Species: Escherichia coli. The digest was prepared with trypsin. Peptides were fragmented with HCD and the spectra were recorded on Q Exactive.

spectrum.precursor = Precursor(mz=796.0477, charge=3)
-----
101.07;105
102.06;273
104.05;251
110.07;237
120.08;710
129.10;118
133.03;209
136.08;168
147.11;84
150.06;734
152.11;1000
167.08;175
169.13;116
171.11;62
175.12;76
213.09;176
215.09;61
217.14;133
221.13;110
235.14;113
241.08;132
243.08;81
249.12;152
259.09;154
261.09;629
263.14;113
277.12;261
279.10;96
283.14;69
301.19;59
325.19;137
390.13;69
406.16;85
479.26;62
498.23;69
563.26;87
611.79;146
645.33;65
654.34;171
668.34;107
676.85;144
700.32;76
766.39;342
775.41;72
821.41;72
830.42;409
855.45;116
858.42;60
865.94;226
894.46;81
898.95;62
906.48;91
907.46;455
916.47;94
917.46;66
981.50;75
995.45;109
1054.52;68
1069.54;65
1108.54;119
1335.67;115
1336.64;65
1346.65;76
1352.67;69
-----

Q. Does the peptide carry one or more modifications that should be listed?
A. Yes. Modification entry: crotonylation on K13.

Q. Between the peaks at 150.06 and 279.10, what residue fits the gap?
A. The residue matching the gap of 129.04 is glutamate (E), residue mass 129.04.

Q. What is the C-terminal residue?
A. Methionine, i.e. M.

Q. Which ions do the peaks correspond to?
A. 150.06 is y1 +M, 279.10 is y2 +E, 263.14 is b2 +VY, 563.26 is b4 +YH, 700.32 is b5 +H, 995.45 is b8 +TGH, 498.23 is b8(2+), 1108.54 is b9 +I, 611.79 is b11(2+) +GG, 1335.67 is b12 +I, 668.34 is b12(2+), 766.39 is b13(2+) +K[Crotonyl], 830.42 is b14(2+) +Q, 865.94 is b15(2+) +A, 916.47 is b16(2+) +T, 1054.52 is b18(2+) +FE, 261.09 is y2-18, 390.13 is y3-18, 907.46 is b16-18(2+), 981.50 is b17-17(2+), 235.14 is a2, 171.11 is int(IG), 221.13 is int(TF-28), 241.08 is int(EE-18), 249.12 is int(TF), 259.09 is int(EE), 277.12 is int(FE), 325.19 is int(K[Crotonyl]Q), 406.16 is int(FEE), 101.07 is Q immonium, 102.06 is E immonium, 104.05 is M immonium, 110.07 is H immonium, 120.08 is F immonium, 136.08 is Y immonium

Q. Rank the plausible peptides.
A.
* VYYHHTGHIGGIK[Crotonyl]QATFEEM [probable, 90%]

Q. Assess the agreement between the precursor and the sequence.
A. Theoretical m/z 796.0477; mass error 0.0 ppm.